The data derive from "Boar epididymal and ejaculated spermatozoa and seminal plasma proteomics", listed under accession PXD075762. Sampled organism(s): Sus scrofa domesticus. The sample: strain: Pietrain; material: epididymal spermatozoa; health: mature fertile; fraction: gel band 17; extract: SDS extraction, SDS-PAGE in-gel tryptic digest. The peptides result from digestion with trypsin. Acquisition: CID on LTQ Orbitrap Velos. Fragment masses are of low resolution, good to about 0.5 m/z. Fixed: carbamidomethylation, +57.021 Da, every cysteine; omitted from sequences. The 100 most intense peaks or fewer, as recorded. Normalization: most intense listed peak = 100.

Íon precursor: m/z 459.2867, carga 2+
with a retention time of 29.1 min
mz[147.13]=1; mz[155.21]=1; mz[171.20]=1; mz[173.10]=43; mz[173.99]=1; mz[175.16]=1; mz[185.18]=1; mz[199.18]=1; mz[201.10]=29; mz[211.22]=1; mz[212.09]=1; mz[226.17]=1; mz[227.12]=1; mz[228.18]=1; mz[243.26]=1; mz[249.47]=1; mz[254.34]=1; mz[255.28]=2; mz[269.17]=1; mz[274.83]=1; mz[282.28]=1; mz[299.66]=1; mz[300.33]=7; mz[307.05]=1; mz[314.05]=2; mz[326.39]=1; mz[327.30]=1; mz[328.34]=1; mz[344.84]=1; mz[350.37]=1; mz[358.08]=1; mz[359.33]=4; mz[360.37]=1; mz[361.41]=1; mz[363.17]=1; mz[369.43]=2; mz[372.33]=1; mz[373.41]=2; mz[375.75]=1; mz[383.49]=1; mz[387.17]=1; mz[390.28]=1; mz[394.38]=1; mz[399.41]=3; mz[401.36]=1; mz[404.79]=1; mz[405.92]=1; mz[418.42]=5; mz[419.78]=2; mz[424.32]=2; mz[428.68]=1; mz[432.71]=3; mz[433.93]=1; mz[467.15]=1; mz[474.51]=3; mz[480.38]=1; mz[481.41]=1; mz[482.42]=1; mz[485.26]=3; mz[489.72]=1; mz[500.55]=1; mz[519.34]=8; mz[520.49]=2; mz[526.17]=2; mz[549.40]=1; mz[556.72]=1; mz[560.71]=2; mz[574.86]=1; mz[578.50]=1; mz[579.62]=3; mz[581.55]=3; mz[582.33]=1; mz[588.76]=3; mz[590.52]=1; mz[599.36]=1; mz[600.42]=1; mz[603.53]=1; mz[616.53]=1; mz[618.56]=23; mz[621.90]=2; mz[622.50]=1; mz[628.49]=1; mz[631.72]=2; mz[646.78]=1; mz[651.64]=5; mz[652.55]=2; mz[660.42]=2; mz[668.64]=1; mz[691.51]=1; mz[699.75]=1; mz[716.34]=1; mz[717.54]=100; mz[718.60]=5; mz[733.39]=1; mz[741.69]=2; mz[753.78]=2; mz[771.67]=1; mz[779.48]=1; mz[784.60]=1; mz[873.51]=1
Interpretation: TVVVTGTIK
Assignment confidence: firm
Competing matches: nothing close
Monoisotopic mass: 916.5593 Da
Mass error: -0.5 ppm
Matched intensity: 65%
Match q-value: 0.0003
Protein's organism: Sus scrofa
Neutral mass: 916.559 Da
Ions assigned:
| m/z | ion |
|---|---|
| 173.10 | a2 |
| 201.10 | b2 or y4-H2O^2+ |
| 300.33 | b3 |
| 359.33 | y7^2+ |
| 399.41 | b4 |
| 418.42 | y4 |
| 519.34 | y5 |
| 520.49 | y5 M+1 |
| 618.56 | y6 |
| 717.54 | y7 |
| 718.60 | y7 M+1 |